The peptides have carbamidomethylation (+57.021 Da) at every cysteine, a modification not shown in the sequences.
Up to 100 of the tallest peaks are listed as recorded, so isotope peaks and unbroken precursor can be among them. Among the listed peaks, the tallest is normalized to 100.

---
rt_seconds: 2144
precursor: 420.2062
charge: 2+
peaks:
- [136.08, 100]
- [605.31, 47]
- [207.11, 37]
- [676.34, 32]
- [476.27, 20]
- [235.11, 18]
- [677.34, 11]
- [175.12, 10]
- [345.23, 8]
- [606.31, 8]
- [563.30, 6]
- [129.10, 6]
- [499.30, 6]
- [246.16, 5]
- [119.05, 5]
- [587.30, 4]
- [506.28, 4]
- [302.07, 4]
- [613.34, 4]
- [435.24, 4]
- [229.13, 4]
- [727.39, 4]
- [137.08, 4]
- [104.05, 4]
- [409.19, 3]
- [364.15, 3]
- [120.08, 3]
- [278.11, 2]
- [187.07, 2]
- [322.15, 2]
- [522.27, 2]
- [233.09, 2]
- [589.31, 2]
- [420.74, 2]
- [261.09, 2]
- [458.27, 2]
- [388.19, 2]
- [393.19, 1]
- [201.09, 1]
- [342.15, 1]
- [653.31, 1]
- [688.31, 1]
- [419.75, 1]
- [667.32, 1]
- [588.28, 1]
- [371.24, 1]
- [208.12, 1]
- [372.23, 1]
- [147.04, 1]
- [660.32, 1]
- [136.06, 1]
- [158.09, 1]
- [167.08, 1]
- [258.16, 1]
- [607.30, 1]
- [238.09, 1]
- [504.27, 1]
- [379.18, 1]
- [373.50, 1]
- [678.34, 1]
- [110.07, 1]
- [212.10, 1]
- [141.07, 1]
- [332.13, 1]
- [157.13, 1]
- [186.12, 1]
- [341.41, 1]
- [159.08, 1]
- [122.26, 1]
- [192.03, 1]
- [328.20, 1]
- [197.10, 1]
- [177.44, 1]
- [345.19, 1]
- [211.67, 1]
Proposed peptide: YAEMVAR (high)
Matched intensity: 77% | Cleavages seen: 6 of 6 | From protein: AAA domain-containing protein (BSQ50_12125, A0A3S6QZI7) | Residues: 226-232 | Protein's organism: Liquorilactobacillus nagelii | Precursor neutral mass: 838.398 Da | Stretches of unproven order: none
Assigned peaks: 104.05 imm. M; 136.08 imm. Y; 137.08 imm. Y 13C; 158.09 y1-17; 175.12 y1; 201.09 int(AE); 207.11 a2; 208.12 a2 13C; 229.13 y2-17; 235.11 b2; 246.16 y2; 261.09 int(EM); 328.20 y3-17; 345.23 y3; 364.15 b3; 476.27 y4; 587.30 y5-18; 588.28 y5-17; 605.31 y5; 606.31 y5 13C; 676.34 y6; 677.34 y6 13C; 678.34 y6 13C2

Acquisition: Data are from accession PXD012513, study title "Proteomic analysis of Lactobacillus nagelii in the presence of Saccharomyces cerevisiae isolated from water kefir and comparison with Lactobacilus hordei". Proteolytic enzyme: trypsin. Fragmentation by HCD; spectra measured on Q Exactive HF.